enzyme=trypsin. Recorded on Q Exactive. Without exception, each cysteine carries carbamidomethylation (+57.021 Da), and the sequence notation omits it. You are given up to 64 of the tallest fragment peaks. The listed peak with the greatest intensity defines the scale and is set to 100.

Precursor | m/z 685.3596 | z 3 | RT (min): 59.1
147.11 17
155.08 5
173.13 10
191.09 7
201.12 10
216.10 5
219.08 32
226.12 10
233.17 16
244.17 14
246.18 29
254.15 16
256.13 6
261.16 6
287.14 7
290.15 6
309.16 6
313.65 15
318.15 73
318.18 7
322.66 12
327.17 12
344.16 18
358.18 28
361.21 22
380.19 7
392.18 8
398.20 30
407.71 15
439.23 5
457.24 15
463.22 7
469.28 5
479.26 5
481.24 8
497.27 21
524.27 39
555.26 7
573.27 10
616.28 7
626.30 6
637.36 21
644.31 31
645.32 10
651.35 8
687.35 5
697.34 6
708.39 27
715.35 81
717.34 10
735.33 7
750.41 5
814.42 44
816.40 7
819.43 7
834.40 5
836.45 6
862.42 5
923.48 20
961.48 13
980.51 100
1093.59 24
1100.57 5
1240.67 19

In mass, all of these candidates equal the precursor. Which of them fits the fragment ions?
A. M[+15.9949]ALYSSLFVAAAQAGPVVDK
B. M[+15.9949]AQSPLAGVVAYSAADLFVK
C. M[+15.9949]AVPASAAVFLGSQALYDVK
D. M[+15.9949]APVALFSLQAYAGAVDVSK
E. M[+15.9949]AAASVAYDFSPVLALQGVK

Candidate C: M[+15.9949]AVPASAAVFLGSQALYDVK. In terms of matched b and y ions, the counts are 3 for A, 5 for B, 18 for C, 3 for D and 4 for E.

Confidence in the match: 99%
Explained peaks: 147.11 -> y1; 155.08 -> b2-64; 191.09 -> a2; 216.10 -> int(SQ); 219.08 -> b2; 233.17 -> int(FL-28); 246.18 -> y2; 254.15 -> b3-64; 256.13 -> int(PAS); 261.16 -> int(FL); 287.14 -> int(SQA); 290.15 -> a3; 318.15 -> b3; 318.18 -> int(AVF); 327.17 -> int(PASA); 344.16 -> int(GSQA); 361.21 -> y3; 392.18 -> int(LYD); 398.20 -> int(PASAA); 463.22 -> int(ALYD); 497.27 -> int(PASAAV); 524.27 -> y4; 555.26 -> b6-18; 573.27 -> b6; 626.30 -> b7-18; 637.36 -> y5; 644.31 -> b7; 651.35 -> b8-64; 687.35 -> a8; 697.34 -> b8-18; 708.39 -> y6; 715.35 -> b8; 750.41 -> b9-64; 814.42 -> b9; 819.43 -> y7-17; 836.45 -> y7; 923.48 -> y8; 961.48 -> b10; 980.51 -> y9; 1093.59 -> y10; 1240.67 -> y11